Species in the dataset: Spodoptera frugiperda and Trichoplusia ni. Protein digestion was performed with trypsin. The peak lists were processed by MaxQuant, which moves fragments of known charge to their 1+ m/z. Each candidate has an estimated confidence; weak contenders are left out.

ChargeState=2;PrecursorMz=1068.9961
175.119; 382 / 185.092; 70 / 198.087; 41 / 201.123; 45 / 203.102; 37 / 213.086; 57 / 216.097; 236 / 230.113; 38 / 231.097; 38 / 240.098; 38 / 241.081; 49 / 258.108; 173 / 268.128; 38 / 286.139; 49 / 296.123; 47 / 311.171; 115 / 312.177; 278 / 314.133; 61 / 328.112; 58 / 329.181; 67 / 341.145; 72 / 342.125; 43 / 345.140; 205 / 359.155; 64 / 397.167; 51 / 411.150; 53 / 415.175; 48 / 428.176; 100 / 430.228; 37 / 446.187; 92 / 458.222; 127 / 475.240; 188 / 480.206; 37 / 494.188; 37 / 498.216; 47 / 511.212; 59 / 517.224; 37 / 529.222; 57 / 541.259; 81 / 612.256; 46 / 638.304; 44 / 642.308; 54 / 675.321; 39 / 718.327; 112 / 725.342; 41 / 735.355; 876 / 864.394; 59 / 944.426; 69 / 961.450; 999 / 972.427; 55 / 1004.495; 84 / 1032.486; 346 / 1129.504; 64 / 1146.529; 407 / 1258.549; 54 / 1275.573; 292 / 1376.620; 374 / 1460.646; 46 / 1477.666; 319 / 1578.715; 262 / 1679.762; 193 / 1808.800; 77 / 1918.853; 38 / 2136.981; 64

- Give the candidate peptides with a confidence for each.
  ISQETTTTENAPEPYYHR 99%

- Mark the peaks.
  * 175.12 = y1
* 185.09 = internal TT-H2O
* 198.09 = internal SQ-H2O
* 201.12 = b2
* 203.10 = internal TT
* 213.09 = internal ET-H2O
* 216.10 = internal SQ
* 230.11 = internal QE-CO
* 231.10 = internal ET
* 240.10 = internal QE-H2O
* 258.11 = internal QE
* 311.17 = b3-H2O
* 312.18 = y2
* 329.18 = b3
* 341.15 = internal QET-H2O
* 345.14 = internal SQE
* 359.16 = internal QET
* 430.23 = a4
* 446.19 = internal SQET
* 458.22 = b4
* 475.24 = y3
* 541.26 = b5-H2O
* 638.30 = y4
* 642.31 = b6-H2O
* 718.33 = y5-NH3
* 735.36 = y5
* 864.39 = y6
* 944.43 = y7-NH3
* 961.45 = y7
* 1032.49 = y8
* 1129.50 = y9-NH3
* 1146.53 = y9
* 1258.55 = y10-NH3
* 1275.57 = y10
* 1376.62 = y11
* 1460.65 = y12-NH3
* 1477.67 = y12
* 1578.72 = y13
* 1679.76 = y14
* 1808.80 = y15
* 1918.85 = y16-H2O
* 2136.98 = prec

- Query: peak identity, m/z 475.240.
  m/z 475.240 is identified as y3, representing the last 3 residues (YHR), charge 1+.

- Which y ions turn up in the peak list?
  y1, y2, y3, y4, y5, y6, y7, y8, y9, y10, y11, y12, y13, y14 and y15.